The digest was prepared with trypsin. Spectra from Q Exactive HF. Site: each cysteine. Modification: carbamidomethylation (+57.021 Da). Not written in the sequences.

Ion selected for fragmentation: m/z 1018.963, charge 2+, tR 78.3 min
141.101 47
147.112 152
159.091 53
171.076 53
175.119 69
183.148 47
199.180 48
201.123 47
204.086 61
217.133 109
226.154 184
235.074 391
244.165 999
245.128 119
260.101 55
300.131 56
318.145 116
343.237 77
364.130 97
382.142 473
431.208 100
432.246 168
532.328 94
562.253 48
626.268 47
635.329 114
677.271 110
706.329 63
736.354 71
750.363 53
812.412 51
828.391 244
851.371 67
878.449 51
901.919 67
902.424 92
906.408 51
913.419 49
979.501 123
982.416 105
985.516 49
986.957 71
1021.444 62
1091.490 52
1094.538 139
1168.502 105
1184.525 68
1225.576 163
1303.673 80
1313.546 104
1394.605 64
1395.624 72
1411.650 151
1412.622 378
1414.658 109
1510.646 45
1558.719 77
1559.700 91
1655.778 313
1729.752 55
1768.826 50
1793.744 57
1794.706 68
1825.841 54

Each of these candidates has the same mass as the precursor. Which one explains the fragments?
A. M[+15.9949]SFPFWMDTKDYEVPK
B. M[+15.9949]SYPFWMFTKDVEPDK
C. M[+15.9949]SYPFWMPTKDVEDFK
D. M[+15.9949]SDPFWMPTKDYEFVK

(A)

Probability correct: 99%
What each peak is: y1 147.112, imm W 159.091, b2-CH4SO 171.076, int. FP-CO 217.133, y2-H2O 226.154, b2 235.074, y2 244.165, int. FP 245.128, b3-CH4SO 318.145, y3 343.237, b3-H2O 364.130, b3 382.142, int. PFW 431.208, b5 626.268, int. PFWMD 677.271, y11++ 706.329, y6 750.363, y13++ 828.391, y7 878.449, y14++ 901.919, y14++ isotope 902.424, y8 979.501, precursor-CH4SO++ 986.957, y9 1094.538, y10 1225.576, y11 1411.650, y12 1558.719, y13 1655.778, b14-CH4SO 1729.752, b14 1793.744